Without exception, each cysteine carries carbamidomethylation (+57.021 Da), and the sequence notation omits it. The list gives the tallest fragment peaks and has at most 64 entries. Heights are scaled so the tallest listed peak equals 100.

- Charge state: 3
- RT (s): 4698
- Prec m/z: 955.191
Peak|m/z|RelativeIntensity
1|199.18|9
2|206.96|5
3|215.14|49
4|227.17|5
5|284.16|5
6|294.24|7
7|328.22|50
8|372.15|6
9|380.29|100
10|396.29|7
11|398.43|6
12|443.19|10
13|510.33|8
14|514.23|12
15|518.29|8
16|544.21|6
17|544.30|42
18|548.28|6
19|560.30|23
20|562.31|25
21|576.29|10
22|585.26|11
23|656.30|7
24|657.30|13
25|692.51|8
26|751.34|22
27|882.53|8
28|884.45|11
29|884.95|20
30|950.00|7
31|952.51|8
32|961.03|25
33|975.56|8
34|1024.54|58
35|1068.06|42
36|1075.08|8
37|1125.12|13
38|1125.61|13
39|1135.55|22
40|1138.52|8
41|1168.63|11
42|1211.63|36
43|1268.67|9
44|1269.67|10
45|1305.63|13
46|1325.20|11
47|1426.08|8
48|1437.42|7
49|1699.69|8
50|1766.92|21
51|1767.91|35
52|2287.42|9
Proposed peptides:
1) TLLISSLSPALPAEHLEDRLFHQFK at M+1 (90%)
PTMs: none
Intensity explained: 31%
Bonds covered: 7 of 24
Neutral mass: 2862.551 Da (M+1 peak)
Order not fixed by the main ion series: T1-L2, S5-L7, P9-L11, P12-D18, R19-K25
Interpreted peaks:
215.14  b2
328.22  b3
510.33  b5-H2O
548.28  internal-PAEHL
975.56  y7
1024.54  y17 2+
1068.06  y18 2+
1211.63  y21 2+
1766.92  y14

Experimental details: The sample originates from Homo sapiens. Conditions of this sample: strain: U2OS; treatment: untreated; time: 0 h; extract: His10-SUMO-2 conjugate purification (denaturing). Digestion enzyme: trypsin. Which fragmentation method? HCD.